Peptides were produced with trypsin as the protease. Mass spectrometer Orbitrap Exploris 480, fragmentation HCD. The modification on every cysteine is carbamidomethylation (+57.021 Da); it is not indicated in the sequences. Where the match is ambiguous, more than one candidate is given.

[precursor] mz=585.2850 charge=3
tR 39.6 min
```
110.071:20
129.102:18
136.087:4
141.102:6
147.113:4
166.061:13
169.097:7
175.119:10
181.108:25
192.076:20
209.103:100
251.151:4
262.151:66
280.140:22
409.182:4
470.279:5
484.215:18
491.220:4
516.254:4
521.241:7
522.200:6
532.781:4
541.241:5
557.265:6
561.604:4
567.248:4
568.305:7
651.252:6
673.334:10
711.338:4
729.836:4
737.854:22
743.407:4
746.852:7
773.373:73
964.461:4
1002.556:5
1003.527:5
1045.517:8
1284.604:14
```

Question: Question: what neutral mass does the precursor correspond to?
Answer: By the relation M = (m/z − 1.00728) × 3, M is 1752.833 Da.

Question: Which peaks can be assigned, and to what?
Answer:
175.12: y1
262.15: y2
491.22: y5
651.25: y6
1045.52: y10
673.33: y13++
737.85: y14++
773.37: y15++
561.60: y16+++
209.10: b2
280.14: b3
409.18: b4
746.85: b15++
181.11: a2
110.07: immonium H

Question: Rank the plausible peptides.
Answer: AHAESGRPLAICGGDSR - secure